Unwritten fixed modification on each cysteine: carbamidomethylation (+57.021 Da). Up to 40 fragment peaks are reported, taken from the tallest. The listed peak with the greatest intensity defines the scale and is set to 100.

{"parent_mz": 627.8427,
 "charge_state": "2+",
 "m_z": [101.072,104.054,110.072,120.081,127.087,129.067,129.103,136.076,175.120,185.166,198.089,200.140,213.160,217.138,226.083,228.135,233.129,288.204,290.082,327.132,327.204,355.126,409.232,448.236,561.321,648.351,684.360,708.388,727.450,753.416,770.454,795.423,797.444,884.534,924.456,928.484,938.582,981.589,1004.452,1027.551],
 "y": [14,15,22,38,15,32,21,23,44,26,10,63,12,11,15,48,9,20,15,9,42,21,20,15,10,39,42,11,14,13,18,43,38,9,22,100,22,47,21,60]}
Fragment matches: y1 +R = 175.120, y3 +PH = 409.232, y5 +FQ = 684.360, y6 +I = 797.444, y7 +M = 928.484, y8 +V = 1027.551, b2 +NL = 228.135, b3 +V = 327.204, a2 = 200.140, int LV-CO = 185.166, int LV = 213.160, imm. Q = 101.072, imm. M = 104.054, imm. H = 110.072, imm. F = 120.081
Assignment: NLVMIFQPHR
Estimated probability: 0.99
Modifications: none
Molecular formula: C57H91N17O13S
Monoisotopic mass: 1253.6703 Da
Precursor mass error: +0.4 ppm
Bond coverage: 6 of 9
Protein's organism: Enterobacter cloacae
Observed mass: 1253.671 Da

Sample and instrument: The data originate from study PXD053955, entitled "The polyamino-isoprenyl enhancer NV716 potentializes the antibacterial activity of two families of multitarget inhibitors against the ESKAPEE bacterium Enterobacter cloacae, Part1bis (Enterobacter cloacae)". The sample was prepared from Enterobacter cloacae. Recorded for this sample: strain: ATCC 23355; material: cell lysate; extract: streptavidin enrichment of click-labelled proteins. Protease: trypsin. Instrument of acquisition: Q Exactive Plus. The software merged each recognised isotope cluster into one peak at charge 1.